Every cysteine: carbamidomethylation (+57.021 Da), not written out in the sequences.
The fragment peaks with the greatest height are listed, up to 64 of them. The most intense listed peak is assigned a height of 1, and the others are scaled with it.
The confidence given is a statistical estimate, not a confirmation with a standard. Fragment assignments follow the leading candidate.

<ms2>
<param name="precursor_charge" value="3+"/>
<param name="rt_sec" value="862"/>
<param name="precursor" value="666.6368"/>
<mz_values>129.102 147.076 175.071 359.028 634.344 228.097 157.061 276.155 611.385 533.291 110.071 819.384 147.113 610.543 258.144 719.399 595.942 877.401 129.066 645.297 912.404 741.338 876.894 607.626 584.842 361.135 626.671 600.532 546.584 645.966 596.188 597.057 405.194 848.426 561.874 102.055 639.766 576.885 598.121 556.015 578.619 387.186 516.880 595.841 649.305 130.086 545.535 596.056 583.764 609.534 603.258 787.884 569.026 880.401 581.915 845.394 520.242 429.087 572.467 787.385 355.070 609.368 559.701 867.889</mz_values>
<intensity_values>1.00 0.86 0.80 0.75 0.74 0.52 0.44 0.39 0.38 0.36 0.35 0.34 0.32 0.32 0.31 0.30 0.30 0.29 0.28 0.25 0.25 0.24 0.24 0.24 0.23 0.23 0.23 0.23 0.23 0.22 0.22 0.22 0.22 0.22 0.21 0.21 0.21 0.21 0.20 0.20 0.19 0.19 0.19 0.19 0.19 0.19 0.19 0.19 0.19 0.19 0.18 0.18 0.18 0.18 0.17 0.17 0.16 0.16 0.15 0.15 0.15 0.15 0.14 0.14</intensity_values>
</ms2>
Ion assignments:
147.11  y1 +K
276.16  y2 +E
405.19  y3 +E
533.29  y4 +K
719.40  y6 +SV
848.43  y7 +E
741.34  y12++
819.38  y14++ +GV
876.89  y15++ +N(deam)
912.40  y16++ +A
175.07  b2 +SS
361.14  b4 +AN(deam)
129.10  y1-H2O
130.09  y1-NH3
258.14  y2-H2O
387.19  y3-H2O
787.39  y14-CH4SO++
867.89  y15-H2O++
157.06  b2-H2O
228.10  b3-H2O
147.08  a2
645.30  p-CH4SO+++
102.06  imm(E)
787.88  y14-CH4SO++ iso1
877.40  y15++ iso1
Proposed peptides: {"SSAN(deam)GVKM(ox)ENDESVKEEK": 0.99}
Mods: deamidation on N4 and oxidation on M8
Elemental formula: C79H132N22O36S
Mass error: -0.5 ppm
Matched intensity: 48%
Cleavages seen: 10 of 17
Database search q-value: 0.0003
Protein match: Myelin expression factor 2 (Myef2, Q8C854)
Organism: Mus musculus
Measured neutral mass: 1996.889 Da

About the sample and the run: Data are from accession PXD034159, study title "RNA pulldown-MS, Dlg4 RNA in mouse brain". Species of origin: Mus musculus. The sample: material: brain lysate; extract: RNA pulldown eluate (biotin elution). Cleavage enzyme: trypsin. Instrument of acquisition: Q Exactive HF.